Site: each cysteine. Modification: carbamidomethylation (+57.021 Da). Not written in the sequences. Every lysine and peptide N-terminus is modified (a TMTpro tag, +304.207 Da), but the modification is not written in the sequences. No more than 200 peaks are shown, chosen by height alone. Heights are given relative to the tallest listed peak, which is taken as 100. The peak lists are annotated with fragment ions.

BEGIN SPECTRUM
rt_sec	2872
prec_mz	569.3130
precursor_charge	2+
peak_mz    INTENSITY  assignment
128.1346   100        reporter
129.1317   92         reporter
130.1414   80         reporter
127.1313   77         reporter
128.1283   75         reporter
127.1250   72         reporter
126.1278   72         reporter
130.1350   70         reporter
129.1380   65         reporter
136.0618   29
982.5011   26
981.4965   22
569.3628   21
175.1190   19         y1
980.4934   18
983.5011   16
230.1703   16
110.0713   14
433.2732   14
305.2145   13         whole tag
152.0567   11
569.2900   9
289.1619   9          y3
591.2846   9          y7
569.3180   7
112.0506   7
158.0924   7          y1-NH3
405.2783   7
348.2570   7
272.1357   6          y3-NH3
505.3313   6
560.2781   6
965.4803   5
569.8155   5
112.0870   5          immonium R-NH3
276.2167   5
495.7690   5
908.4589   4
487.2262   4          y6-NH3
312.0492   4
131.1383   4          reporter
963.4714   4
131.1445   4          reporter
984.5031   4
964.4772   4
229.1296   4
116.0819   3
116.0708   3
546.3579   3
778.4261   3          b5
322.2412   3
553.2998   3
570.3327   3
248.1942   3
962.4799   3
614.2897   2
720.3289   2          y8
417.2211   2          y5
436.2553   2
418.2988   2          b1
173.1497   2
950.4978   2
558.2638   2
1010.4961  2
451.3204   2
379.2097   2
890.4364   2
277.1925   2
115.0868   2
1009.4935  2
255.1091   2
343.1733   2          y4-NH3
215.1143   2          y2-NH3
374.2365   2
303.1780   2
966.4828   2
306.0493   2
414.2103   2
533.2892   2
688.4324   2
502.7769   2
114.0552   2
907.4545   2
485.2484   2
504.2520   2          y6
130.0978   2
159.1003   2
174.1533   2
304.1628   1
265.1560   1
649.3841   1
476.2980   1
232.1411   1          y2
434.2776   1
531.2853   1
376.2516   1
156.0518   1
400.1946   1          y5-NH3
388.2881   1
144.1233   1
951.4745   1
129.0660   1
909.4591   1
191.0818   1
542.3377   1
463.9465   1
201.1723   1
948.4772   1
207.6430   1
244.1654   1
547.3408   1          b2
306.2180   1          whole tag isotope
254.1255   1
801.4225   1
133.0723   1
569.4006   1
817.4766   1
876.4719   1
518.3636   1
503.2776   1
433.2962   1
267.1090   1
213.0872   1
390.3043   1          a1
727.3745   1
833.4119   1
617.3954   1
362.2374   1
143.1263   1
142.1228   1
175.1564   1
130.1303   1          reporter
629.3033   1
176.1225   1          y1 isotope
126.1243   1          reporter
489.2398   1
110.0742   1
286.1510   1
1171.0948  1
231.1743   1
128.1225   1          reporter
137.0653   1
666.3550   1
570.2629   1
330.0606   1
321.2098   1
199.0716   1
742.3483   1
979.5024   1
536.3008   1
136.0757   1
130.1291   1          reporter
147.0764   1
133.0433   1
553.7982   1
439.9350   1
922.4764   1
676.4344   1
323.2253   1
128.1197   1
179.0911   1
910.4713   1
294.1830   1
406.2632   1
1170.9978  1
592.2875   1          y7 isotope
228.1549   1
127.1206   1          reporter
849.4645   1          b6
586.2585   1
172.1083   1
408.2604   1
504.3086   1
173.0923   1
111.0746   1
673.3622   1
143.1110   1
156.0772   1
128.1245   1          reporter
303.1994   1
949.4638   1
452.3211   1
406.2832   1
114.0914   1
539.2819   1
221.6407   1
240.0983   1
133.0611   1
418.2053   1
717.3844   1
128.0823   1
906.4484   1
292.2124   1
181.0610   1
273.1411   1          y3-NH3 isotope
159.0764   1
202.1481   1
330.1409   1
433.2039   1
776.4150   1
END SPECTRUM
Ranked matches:
1. LESSGAGGR	confident, 99%
PTMs: only the fixed ones; Molecular formula: C40[13C]7H81N13[15N]2O17; Calculated monoisotopic mass: 1136.6110 Da; Mass error: +0.4 ppm; Matched intensity: 64%; Protein: Myeloid leukemia factor 2 (MLF2, Q15773); Location: 214-222; Taxon: Homo sapiens; Observed mass: 1136.611 Da; Residues whose order the peaks leave open: none

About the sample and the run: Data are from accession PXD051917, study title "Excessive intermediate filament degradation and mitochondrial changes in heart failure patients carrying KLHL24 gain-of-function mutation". Species sampled: Homo sapiens. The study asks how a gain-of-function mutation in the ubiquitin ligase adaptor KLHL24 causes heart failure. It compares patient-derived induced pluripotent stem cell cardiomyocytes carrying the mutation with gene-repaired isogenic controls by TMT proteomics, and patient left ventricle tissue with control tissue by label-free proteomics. The peptides result from digestion with trypsin. Fragmentation: HCD; instrument: Orbitrap Exploris 480.